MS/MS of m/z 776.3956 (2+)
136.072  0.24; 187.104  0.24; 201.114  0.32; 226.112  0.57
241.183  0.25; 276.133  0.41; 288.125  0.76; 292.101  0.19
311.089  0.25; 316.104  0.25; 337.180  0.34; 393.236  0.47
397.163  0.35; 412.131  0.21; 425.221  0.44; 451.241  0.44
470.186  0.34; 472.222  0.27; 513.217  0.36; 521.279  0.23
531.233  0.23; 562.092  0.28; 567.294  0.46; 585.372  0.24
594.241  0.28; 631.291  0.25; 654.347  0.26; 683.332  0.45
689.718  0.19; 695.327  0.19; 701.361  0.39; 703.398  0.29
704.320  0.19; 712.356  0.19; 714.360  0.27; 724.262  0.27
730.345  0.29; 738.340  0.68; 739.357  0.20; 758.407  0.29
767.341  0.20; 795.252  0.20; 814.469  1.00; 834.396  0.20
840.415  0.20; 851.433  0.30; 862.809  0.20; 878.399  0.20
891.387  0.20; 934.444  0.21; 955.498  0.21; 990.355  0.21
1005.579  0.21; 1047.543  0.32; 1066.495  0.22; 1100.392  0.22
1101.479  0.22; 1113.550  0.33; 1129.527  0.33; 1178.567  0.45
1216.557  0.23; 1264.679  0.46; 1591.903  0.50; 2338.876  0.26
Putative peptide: FQTQPVIPQPQPDG
Certainty: 90%
Modifications: none; Elemental formula: C70H106N18O22; Calculated monoisotopic mass: 1550.7729 Da; Explained intensity: 27%; Bonds covered: 6 of 13; From protein: Alpha-2-HS-glycoprotein (AHSG, P12763); Position in protein: 251-264; Protein's organism: Bos taurus; Precursor neutral mass: 1550.777 Da
Fragment assignments: b2 = 276.133, y3 = 288.125, y5 = 513.217, b6-H2O = 683.332, b6 = 701.361, y7 = 738.340, b7 = 814.469, y8-NH3 = 834.396, y8 = 851.433, y10 = 1047.543, b11 = 1264.679

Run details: Sample: Homo sapiens. Sample details: run type: fraction series; strain: IHW09031; material: HLA-homozygous B lymphoblastoid cells; medium: RPMI with 15% fetal bovine serum and sodium pyruvate; extract: HLA-DQ-bound peptides (SPVL3 antibody affinity eluate); fraction: RP-HPLC fraction 19. Measurement was carried out with no protease digestion. The mass spectrometer was TripleTOF 5600.